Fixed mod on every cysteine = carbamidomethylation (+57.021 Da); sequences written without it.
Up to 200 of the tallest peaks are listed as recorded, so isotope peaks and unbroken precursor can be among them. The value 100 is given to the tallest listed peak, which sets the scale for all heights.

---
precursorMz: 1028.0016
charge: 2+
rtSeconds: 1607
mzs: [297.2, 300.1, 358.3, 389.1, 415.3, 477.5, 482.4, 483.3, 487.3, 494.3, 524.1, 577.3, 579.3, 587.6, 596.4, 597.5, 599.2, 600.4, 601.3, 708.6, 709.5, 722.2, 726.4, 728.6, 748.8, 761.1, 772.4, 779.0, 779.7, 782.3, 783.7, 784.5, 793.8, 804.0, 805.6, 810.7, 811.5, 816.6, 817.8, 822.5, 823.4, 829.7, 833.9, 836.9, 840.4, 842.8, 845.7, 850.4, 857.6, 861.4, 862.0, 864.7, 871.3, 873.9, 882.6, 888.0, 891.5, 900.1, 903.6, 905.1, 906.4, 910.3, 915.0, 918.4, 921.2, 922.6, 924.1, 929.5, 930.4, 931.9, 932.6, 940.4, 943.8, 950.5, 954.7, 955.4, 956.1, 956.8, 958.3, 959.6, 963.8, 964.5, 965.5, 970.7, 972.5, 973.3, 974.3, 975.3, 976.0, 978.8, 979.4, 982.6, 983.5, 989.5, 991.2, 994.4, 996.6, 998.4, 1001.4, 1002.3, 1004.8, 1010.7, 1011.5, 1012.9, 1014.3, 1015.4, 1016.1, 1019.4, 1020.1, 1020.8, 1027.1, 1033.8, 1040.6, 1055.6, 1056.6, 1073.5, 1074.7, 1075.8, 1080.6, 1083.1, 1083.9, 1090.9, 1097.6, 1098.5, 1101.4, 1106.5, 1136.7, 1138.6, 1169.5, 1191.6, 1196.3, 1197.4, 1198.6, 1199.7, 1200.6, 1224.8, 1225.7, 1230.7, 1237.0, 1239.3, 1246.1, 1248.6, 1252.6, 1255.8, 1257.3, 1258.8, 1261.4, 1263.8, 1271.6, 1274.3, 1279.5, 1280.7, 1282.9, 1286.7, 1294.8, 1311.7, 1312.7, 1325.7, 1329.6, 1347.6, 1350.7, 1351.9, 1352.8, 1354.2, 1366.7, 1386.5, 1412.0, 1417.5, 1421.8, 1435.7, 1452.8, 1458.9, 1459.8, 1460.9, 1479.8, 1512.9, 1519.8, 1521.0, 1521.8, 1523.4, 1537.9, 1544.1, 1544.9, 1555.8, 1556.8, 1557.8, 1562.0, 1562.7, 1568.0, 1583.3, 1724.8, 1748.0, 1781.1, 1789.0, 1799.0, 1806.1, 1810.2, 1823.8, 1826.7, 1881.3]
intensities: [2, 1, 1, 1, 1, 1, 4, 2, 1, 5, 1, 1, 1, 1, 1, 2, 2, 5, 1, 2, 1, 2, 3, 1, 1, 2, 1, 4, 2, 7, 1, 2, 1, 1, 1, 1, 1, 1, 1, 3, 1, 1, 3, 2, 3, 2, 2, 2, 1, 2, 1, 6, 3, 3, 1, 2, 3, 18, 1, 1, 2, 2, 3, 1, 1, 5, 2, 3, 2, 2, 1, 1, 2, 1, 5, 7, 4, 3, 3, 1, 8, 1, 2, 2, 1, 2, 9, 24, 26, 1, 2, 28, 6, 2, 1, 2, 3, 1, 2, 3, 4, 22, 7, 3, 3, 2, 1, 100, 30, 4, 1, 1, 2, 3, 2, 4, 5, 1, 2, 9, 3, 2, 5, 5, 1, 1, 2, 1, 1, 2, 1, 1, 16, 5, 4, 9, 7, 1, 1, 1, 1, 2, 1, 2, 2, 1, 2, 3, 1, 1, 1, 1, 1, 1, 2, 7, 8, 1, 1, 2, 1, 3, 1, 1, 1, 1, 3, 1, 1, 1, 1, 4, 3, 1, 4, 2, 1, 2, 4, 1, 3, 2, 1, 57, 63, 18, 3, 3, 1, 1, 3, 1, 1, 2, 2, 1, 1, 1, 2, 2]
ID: EQGGKPFLTDCNTLYVGR, 99%
Modifications: only the fixed ones; Formula: C89H139N25O29S; Monoisotopic mass: 2053.9891 Da; Share of listed intensity explained: 41%; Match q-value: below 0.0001; Precursor neutral mass: 2053.989 Da; Order taken from the database: Q2-K5, T13-L14, V16-R18
What each peak is: 494.3 -> y4+ | 822.5 -> y7+ | 982.6 -> y8+ | 1097.6 -> y9+ | 1198.6 -> y10+ | 1311.7 -> y11+ | 1458.9 -> y12+ | 1555.8 -> y13+ | 963.8 -> y17++ | 1073.5 -> b10+ | 1347.6 -> b12+ | 1724.8 -> b15+ | 965.5 -> y8-NH3+ | 1080.6 -> y9-NH3+ | 1537.9 -> y13-H2O+ | 297.2 -> b3-H2O+ | 482.4 -> b5-H2O+ | 726.4 -> b7-H2O+ | 840.4 -> b8-NH3+ | 1055.6 -> b10-H2O+ | 1019.4 -> parent-H2O++ | 823.4 -> y7+ 13C | 983.5 -> y8+ 13C | 1199.7 -> y10+ 13C | 1459.8 -> y12+ 13C | 1556.8 -> y13+ 13C

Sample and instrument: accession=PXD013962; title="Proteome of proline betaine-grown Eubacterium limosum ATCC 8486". The material is from Eubacterium limosum. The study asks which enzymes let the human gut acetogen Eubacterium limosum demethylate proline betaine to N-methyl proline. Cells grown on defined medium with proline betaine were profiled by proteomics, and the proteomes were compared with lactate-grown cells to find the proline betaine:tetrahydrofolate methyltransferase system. Sample conditions: strain: ATCC 8486; material: cells; medium: defined medium with 50 mM proline betaine; treatment: growth substrate proline betaine. The digesting enzyme was trypsin. MS instrument: Orbitrap Fusion. Low-resolution MS/MS; allow 0.5 m/z on fragment masses.